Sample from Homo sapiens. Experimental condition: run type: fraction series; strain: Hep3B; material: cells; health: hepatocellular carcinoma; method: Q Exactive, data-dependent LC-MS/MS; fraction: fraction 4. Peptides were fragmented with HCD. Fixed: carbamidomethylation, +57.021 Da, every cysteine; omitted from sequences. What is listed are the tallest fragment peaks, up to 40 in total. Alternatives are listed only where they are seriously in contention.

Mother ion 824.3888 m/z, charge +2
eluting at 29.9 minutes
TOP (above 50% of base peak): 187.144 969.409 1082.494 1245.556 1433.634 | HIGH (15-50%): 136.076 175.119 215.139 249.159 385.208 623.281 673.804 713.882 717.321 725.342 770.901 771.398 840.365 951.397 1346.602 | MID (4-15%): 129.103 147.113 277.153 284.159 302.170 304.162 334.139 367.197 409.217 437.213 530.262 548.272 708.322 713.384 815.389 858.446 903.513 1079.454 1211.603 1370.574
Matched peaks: Y immonium (136.076) | y1 (175.119) | a2 (187.144) | b2 (215.139) | int(YL-CO) (249.159) | int(YL) (277.153) | b3-H2O (284.159) | b3 (302.170) | b4-H2O (385.208) | y3 (437.213) | b5-H2O (548.272) | y9^2 (623.281) | y10^2 (673.804) | y11^2 (717.321) | y5 (725.342) | p-H2O^2 (815.389) | y6 (840.365) | y7-H2O (951.397) | y7 (969.409) | y8 (1082.494) | y9 (1245.556) | y10 (1346.602) | y11 (1433.634)
Rank 1: TLSTYLEDCKFDR 99%
Mods: only the fixed ones
Molecular formula: C71H110N18O25S
Calculated mass: 1646.7610 Da
Precursor mass error: +1.2 ppm
Organism: Homo sapiens
Order not fixed by the main ion series: T1-L2, C9-K10, F11-D12